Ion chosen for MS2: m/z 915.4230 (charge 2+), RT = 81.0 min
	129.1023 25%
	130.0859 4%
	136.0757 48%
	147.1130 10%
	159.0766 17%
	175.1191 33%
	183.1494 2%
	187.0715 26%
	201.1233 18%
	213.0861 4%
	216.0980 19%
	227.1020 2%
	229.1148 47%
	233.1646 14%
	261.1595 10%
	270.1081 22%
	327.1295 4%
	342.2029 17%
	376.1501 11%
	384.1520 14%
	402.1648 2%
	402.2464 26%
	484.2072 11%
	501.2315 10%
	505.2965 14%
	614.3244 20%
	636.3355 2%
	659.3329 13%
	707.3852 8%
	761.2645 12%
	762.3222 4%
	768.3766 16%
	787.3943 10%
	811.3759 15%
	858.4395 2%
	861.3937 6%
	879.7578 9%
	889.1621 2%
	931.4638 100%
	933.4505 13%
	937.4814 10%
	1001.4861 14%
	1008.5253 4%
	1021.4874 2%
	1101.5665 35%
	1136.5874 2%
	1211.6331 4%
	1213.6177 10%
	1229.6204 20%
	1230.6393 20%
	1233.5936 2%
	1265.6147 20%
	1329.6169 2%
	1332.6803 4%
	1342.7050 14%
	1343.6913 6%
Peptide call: DATNVEQAFM(ox)AMSASIK
ID confidence: near certain
Other possibilities: -
Formula: C76H124N20O28S2
Calculated monoisotopic mass: 1828.8335 Da
Error: -1.1 ppm
Matched intensity: 27%
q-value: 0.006
Residues whose order the peaks leave open: D1-A2, T3-N4, E6-A8, F9-M10, S13-I16
Peak identities: y1 = 147.1130; y5 = 505.2965; y6 = 636.3355; y7 = 707.3852; y9 = 1001.4861; y12 = 1329.6169; b2 = 187.0715; b4 = 402.1648; b5 = 501.2315; y1-H2O = 129.1023; y1-NH3 = 130.0859; y9-CH4SO = 937.4814; y10-CH4SO = 1008.5253; y12-CH4SO = 1265.6147; b3-H2O = 270.1081; b4-H2O = 384.1520; b5-NH3 = 484.2072; a2 = 159.0766

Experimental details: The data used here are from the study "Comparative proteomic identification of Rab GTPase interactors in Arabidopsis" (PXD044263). Source organism: Arabidopsis thaliana. Conditions of this sample: strain: Col-0; material: roots; treatment: naphthyl acetic acid; dose: 5 µM; time: 3 days after treatment (17 days growth); medium: 0.3x Murashige and Skoog, 1% sucrose, liquid; extract: anti-GFP co-immunoprecipitation of crosslinked microsomes. The sample was digested using trypsin. Instrument | Q Exactive.